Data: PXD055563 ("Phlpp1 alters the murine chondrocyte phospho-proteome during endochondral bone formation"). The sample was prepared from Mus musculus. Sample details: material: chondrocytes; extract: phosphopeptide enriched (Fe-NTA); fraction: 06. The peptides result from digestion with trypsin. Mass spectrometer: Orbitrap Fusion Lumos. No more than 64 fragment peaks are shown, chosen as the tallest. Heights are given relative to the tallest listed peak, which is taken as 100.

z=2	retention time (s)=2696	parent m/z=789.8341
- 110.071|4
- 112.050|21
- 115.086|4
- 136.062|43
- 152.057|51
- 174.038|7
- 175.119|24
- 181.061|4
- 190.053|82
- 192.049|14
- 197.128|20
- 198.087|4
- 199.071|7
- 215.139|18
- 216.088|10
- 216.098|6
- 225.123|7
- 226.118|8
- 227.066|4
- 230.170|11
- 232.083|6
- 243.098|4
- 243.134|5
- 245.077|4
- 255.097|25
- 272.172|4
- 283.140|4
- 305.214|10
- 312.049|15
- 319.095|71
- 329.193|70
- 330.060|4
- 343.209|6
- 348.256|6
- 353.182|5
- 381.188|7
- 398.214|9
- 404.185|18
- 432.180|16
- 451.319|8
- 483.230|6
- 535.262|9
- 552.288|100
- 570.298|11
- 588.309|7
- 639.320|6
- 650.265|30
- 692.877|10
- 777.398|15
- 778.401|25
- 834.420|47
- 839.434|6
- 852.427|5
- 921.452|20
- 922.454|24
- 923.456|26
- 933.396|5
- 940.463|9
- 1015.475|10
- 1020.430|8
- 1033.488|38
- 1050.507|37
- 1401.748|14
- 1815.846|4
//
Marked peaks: 175.119 = y1 +R, 329.193 = y3 +PG, 650.265 = y6 +PGS[+79.9663], 190.053 = b1 +[+42.0106]-M[+15.9949], 319.095 = b2 +E, 432.180 = b3 +I, 398.214 = y4-98, 552.288 = y6-98, 777.398 = y8-98, 834.420 = y9-98, 921.452 = y10-98, 255.097 = b2-64, 404.185 = a3, 198.087 = internal QS-18, 215.139 = internal EI-28, 216.098 = internal QS, 225.123 = internal EI-18, 226.118 = internal PQ, 243.134 = internal EI, 283.140 = internal GPQ
Sequence: [+42.0106]-M[+15.9949]EIQSGPQPGS[+79.9663]PGR (0.99)
Mods: acetylation on the N-terminus, oxidation on M1 and phosphorylation on S11
Calculated monoisotopic mass: 1577.6545 Da
Mass error: -0.6 ppm
Intensity explained: 52%
Bonds covered: 6 of 13
From protein: Tubulin--tyrosine ligase-like protein 12 (Ttll12, Q3UDE2)
Location: 1-14
Observed mass: 1577.654 Da
Order not fixed by the main ion series: Q4-Q8, P9-S11, P12-G13